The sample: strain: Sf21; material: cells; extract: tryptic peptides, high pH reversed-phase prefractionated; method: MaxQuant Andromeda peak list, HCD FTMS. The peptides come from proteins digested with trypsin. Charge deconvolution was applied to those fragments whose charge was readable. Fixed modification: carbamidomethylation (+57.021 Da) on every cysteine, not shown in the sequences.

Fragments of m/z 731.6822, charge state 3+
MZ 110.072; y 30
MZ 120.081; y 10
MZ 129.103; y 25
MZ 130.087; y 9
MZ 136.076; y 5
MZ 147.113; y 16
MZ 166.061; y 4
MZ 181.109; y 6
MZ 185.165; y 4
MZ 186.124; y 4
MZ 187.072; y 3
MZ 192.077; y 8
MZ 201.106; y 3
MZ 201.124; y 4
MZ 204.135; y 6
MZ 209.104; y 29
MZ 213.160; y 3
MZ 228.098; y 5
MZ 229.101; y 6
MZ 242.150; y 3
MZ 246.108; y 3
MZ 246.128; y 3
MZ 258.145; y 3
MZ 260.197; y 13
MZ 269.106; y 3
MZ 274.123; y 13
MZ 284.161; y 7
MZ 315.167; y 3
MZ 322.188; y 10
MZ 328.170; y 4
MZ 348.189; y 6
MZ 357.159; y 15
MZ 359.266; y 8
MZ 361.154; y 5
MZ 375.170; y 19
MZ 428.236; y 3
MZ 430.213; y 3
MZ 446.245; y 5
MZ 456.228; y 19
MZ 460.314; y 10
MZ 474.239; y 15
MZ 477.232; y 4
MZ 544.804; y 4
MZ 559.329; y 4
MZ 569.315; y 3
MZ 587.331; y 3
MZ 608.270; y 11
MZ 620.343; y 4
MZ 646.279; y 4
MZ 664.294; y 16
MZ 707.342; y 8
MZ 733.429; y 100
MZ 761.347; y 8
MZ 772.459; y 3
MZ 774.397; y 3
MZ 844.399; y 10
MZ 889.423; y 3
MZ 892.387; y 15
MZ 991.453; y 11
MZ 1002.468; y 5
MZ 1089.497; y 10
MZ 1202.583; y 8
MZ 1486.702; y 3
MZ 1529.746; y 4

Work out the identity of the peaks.
H immonium 110.072; F immonium 120.081; y1-H2O 129.103; y1-NH3 130.087; y1 147.113; b2 186.124; y2 204.135; SGT-H2O internal 228.098; SGT internal 246.108; LSG internal 258.145; b3 315.167; PMV internal 328.170; y4 348.189; y5 477.232; y6 608.270; b6-H2O 646.279; b6 664.294; y7 707.342; b7 761.347; y8 844.399; b8 892.387; b9 991.453; y10 1002.468; y11 1089.497; y12 1202.583; b14 1486.702; y15 1529.746

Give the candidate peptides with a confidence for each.
KGESFDPMVLSGTHVMEGSGK
Posterior probability: 99%